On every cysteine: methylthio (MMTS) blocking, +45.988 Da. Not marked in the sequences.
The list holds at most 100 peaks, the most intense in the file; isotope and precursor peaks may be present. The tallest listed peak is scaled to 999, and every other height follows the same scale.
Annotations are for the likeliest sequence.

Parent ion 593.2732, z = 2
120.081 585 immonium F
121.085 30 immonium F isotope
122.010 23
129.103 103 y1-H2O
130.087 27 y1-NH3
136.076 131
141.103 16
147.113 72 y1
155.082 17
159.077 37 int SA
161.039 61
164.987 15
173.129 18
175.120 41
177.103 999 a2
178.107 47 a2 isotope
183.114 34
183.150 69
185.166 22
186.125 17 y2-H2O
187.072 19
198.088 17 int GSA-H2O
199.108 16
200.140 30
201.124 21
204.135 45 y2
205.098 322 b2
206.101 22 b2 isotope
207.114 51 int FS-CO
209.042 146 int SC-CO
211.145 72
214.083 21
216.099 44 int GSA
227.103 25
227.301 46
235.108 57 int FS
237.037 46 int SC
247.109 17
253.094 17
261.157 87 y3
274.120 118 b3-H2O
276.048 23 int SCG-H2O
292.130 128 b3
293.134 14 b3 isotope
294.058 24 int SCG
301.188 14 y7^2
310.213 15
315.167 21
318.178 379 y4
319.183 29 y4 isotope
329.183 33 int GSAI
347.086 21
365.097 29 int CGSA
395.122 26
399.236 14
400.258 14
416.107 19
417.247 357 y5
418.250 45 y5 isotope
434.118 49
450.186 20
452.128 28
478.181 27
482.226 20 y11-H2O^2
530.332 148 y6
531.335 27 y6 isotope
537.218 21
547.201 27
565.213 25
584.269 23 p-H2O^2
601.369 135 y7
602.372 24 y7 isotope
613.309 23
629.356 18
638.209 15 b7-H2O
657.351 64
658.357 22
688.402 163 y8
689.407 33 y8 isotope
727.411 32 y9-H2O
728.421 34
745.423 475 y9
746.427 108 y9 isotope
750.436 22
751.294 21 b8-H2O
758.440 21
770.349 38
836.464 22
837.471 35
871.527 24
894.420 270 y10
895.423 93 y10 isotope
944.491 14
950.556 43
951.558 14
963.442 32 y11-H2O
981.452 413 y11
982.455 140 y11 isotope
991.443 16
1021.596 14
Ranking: {"GFSCGSAIVGGGK": "99%"}
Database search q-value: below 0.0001
Precursor neutral mass: 1184.532 Da
Order taken from the database: G1-F2

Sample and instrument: Organism: Arabidopsis thaliana. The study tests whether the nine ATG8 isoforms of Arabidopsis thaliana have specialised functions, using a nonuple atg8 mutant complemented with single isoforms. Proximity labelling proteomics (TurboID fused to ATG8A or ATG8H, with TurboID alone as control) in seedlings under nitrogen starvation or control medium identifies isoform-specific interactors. Sample details: strain: Col-0; material: seedlings, 7-day-old; extract: streptavidin pull-down of biotinylated proteins, on-bead trypsin digest. The protein sample was treated with trypsin for digestion. The measurements used Orbitrap Exploris 480 as the mass spectrometer and HCD for fragmentation.